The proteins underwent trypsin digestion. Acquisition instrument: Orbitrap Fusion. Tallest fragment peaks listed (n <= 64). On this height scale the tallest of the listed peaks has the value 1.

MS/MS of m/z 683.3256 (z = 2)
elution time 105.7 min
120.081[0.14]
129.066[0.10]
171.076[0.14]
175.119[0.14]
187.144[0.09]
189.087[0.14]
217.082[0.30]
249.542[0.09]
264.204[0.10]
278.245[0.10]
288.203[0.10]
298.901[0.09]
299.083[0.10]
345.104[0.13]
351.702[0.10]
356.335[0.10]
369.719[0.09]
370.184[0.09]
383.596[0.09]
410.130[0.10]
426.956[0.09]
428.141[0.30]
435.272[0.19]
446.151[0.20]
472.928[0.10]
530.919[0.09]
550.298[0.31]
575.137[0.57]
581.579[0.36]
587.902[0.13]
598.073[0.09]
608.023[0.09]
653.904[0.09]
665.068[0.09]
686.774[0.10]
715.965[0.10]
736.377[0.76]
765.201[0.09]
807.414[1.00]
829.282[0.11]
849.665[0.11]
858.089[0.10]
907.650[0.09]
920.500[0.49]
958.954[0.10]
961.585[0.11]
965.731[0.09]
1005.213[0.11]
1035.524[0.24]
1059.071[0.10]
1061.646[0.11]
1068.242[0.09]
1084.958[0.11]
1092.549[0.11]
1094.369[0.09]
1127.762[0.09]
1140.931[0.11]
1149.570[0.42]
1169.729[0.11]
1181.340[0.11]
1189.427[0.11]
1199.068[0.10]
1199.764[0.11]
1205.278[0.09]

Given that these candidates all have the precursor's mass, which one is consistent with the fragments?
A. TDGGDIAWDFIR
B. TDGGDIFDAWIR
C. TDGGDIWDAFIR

Choice A (TDGGDIAWDFIR). Count the b and y ions that match: 12 for A, 9 for B and 10 for C.

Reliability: high
Identified fragments: 175.12 [y(1)]; 288.20 [y(2)]; 435.27 [y(3)]; 550.30 [y(4)]; 736.38 [y(5)]; 807.41 [y(6)]; 920.50 [y(7)]; 1035.52 [y(8)]; 1092.55 [y(9)]; 1149.57 [y(10)]; 217.08 [b(2)]; 446.15 [b(5)]; 428.14 [b(5)-H2O]; 189.09 [a(2)]; 345.10 [internal DGGD]; 120.08 [F immonium]